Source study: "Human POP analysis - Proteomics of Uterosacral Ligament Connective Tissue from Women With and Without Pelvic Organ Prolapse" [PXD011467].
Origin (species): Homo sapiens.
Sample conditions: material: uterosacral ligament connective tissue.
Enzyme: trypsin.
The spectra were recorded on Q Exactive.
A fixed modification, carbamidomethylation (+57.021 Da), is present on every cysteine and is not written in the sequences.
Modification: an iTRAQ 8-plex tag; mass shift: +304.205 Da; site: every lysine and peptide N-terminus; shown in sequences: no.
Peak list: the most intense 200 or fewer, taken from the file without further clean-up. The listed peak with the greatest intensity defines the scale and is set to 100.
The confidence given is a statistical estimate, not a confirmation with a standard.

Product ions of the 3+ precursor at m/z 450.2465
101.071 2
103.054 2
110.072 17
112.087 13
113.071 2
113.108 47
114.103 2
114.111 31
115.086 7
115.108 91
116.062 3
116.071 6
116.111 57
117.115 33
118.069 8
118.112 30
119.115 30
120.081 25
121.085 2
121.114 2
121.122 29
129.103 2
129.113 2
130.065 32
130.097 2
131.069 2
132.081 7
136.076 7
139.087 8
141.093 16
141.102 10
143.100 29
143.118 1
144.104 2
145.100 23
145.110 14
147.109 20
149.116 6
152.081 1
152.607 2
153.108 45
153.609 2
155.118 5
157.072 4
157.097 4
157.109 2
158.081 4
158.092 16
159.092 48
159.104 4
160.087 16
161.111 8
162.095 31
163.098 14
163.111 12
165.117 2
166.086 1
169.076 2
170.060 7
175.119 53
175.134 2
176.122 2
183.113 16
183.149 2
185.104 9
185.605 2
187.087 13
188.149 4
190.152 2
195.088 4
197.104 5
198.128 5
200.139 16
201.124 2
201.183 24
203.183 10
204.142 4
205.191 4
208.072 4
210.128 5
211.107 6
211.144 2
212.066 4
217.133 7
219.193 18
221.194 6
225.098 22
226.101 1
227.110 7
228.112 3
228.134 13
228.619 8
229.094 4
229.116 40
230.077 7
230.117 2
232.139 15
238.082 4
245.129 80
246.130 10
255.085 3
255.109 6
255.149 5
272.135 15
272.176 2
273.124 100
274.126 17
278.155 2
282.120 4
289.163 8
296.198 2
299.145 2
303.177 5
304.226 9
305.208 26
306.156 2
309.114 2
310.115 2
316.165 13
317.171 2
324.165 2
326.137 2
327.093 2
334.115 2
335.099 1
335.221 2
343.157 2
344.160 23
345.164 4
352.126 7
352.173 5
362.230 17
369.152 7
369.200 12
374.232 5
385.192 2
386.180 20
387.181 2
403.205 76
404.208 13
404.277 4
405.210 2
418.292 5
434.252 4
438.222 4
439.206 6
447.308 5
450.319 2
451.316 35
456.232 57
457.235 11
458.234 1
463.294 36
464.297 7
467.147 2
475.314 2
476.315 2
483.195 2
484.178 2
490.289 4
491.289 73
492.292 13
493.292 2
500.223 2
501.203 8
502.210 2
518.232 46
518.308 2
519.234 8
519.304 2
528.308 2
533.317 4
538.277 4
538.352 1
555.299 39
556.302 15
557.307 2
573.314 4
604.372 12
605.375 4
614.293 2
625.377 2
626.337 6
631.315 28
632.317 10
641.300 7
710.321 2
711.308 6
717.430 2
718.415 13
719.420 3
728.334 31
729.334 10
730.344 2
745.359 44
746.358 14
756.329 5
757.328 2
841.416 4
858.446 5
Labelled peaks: 175.119 [y1 +R] | 289.163 [y2 +N] | 403.205 [y3 +N] | 518.232 [y4 +D] | 631.315 [y5 +L] | 316.165 [y5++] | 745.359 [y6 +N] | 858.446 [y7 +I] | 491.289 [b1 +W] | 604.372 [b2 +I] | 718.415 [b3 +N] | 157.109 [y1-H2O] | 158.092 [y1-NH3] | 272.135 [y2-NH3] | 385.192 [y3-H2O] | 386.180 [y3-NH3] | 500.223 [y4-H2O] | 501.203 [y4-NH3] | 614.293 [y5-NH3] | 728.334 [y6-NH3] | 841.416 [y7-NH3] | 463.294 [a1] | 112.087 [immonium R-NH3] | 129.113 [immonium R] | 159.092 [immonium W] | 113.108 [reporter] | 114.103 [reporter] | 114.111 [reporter] | 115.108 [reporter] | 116.111 [reporter] | 117.115 [reporter] | 118.112 [reporter] | 119.115 [reporter] | 121.114 [reporter] | 121.122 [reporter] | 176.122 [y1 isotope] | 387.181 [y3-NH3 isotope] | 404.208 [y3 isotope] | 405.210 [y3 2nd isotope] | 464.297 [a1 isotope] | 492.292 [b1 isotope] | 493.292 [b1 2nd isotope] | 502.210 [y4-NH3 isotope] | 519.234 [y4 isotope] | 605.375 [b2 isotope] | 632.317 [y5 isotope] | 719.420 [b3 isotope] | 729.334 [y6-NH3 isotope] | 730.344 [y6-NH3 2nd isotope] | 746.358 [y6 isotope]
Candidate peptides:
  WINLDNNR (0.99)
Modifications: only the fixed ones | Calculated mass: 1347.7202 Da | Bond coverage: 7 of 7 | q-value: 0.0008 | Protein: Prolargin (PRELP, P51888) | Residues: 130-137 | Neutral mass: 1347.718 Da | Order taken from the database: none